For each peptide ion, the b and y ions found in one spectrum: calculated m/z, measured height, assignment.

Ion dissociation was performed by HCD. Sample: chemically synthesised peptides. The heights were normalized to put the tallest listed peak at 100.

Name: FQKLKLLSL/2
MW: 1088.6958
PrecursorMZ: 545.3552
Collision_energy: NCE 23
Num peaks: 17
132.10 13 y(1)
219.13 39 y(2)
276.13 71 b(2)
332.22 6 y(3)
404.23 5 b(3)
407.79 9 y(7) 2+
436.29 20 b(7) 2+
445.30 4 y(4)
471.82 14 y(8) 2+
479.81 37 b(8) 2+
517.31 6 b(4)
573.40 13 y(5)
645.41 9 b(5)
686.48 35 y(6)
758.49 7 b(6)
814.58 100 y(7)
871.58 42 b(7)

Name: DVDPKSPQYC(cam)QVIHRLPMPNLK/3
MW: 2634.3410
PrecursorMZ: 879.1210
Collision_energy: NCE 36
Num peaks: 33
147.11 44 y(1)
215.10 52 b(2)
260.20 31 y(2)
330.13 30 b(3)
374.24 8 y(3)
427.18 4 b(4)
471.29 100 y(4)
484.79 3 y(8) 2+
553.32 11 y(9) 2+
555.28 3 b(5)
602.33 6 y(5)
609.86 6 y(10) 2+
642.31 23 b(6)
659.39 3 y(11) 2+
699.39 31 y(6)
739.36 3 b(7)
803.44 11 y(13) 2+
812.47 11 y(7)
867.42 8 b(8)
884.97 18 y(14) 2+
912.45 7 b(15) 2+
949.00 10 y(15) 2+
968.57 18 y(8)
968.99 4 b(16) 2+
997.53 70 y(16) 2+
1030.48 4 b(9)
1041.04 52 y(17) 2+
1105.09 8 y(18) 2+
1105.63 31 y(9)
1153.62 13 y(19) 2+
1218.71 17 y(10)
1317.78 6 y(11)
1445.84 3 y(12)

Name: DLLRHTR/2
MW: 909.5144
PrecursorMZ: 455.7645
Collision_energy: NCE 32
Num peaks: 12
175.12 27 y(1)
229.12 11 b(2)
276.17 5 y(2)
285.17 2 y(4) 2+
318.18 1 b(5) 2+
341.71 6 y(5) 2+
342.20 2 b(3)
398.25 100 y(6) 2+
413.23 17 y(3)
498.30 9 b(4)
635.36 5 b(5)
736.41 6 b(6)

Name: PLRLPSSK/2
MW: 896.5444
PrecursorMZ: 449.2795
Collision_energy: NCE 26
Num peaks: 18
147.11 82 y(1)
211.14 12 b(2)
234.14 60 y(2)
240.67 6 b(4) 2+
289.19 7 b(5) 2+
321.18 11 y(3)
332.71 12 b(6) 2+
367.25 33 b(3)
376.23 16 b(7) 2+
400.75 7 y(7) 2+
418.23 30 y(4)
480.33 39 b(4)
531.31 15 y(5)
577.38 11 b(5)
664.41 73 b(6)
687.41 45 y(6)
751.45 100 b(7)
800.50 52 y(7)

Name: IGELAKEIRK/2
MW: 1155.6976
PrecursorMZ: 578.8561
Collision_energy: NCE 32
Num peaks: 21
147.11 7 y(1)
171.11 25 b(2)
300.16 70 b(3)
303.21 7 y(2)
337.22 4 y(5) 2+
372.74 6 y(6) 2+
413.24 9 b(4)
416.30 27 y(3)
429.28 28 y(7) 2+
484.28 5 b(5)
493.80 25 y(8) 2+
505.80 16 b(9) 2+
522.31 100 y(9) 2+
545.34 38 y(4)
673.44 60 y(5)
741.41 11 b(7)
744.47 77 y(6)
854.50 3 b(8)
857.56 38 y(7)
986.60 10 y(8)
1043.62 34 y(9)

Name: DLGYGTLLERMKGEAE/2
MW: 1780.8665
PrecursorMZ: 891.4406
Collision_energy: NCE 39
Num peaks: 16
148.06 29 y(1)
219.10 19 y(2)
229.12 93 b(2)
286.14 100 b(3)
506.22 4 b(5)
531.77 3 y(9) 2+
533.26 12 y(5)
607.27 4 b(6)
667.34 3 y(12) 2+
777.39 9 y(14) 2+
820.40 27 y(7)
949.44 26 y(8)
1062.52 42 y(9)
1175.61 28 y(10)
1276.66 14 y(11)
1333.68 43 y(12)

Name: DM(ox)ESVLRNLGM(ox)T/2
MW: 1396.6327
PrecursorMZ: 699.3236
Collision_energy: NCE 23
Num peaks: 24
120.07 2 y(1)
263.07 37 b(2)
267.10 33 y(2)
324.12 46 y(3)
392.11 33 b(3)
437.21 11 y(4)
479.14 17 b(4)
537.77 4 b(9) 2+
551.25 13 y(5)
566.28 28 b(10) 2+
568.29 4 y(10) 2+
578.21 13 b(5)
639.79 100 b(11) 2+
641.81 4 y(11) 2+
691.30 22 b(6)
707.35 48 y(6)
820.43 54 y(7)
847.40 17 b(7)
919.50 17 y(8)
961.44 13 b(8)
1006.53 24 y(9)
1074.52 63 b(9)
1131.55 24 b(10)
1135.58 26 y(10)

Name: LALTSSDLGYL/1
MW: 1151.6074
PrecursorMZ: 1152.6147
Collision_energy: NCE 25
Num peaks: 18
185.13 3 b(2)
295.17 3 y(2)
298.21 8 b(3)
352.19 3 y(3)
399.26 16 b(4)
465.27 5 y(4)
486.29 6 b(5)
573.32 6 b(6)
580.30 3 y(5)
667.33 10 y(6)
688.35 100 b(7)
754.36 11 y(7)
801.44 52 b(8)
855.41 13 y(8)
858.46 52 b(9)
968.49 12 y(9)
1021.52 50 b(10)
1039.53 1 y(10)

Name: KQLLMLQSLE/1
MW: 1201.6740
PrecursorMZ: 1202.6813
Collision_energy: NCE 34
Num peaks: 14
148.06 5 y(1)
257.16 21 b(2)
261.14 3 y(2)
348.18 4 y(3)
370.24 49 b(3)
476.24 9 y(4)
483.33 58 b(4)
589.32 5 y(5)
614.37 100 b(5)
720.36 3 y(6)
727.45 96 b(6)
855.51 55 b(7)
942.54 32 b(8)
1055.63 30 b(9)

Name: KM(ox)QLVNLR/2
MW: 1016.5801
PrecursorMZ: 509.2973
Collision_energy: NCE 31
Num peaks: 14
175.12 14 y(1)
276.14 9 b(2)
288.20 5 y(2)
402.25 19 y(3)
404.20 2 b(3)
445.25 8 y(7) 2+
501.31 38 y(4)
517.28 3 b(4)
614.40 43 y(5)
616.35 4 b(5)
730.39 3 b(6)
742.46 100 y(6)
843.48 1 b(7)
889.49 41 y(7)

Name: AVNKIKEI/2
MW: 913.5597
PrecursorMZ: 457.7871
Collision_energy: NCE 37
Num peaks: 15
132.10 46 y(1)
171.11 74 b(2)
261.14 4 y(2)
285.16 23 b(3)
315.71 4 y(5) 2+
372.73 17 y(6) 2+
389.24 100 y(3)
392.24 4 b(7) 2+
413.25 16 b(4)
422.27 9 y(7) 2+
502.32 27 y(4)
526.33 47 b(5)
630.42 30 y(5)
744.46 40 y(6)
783.47 5 b(7)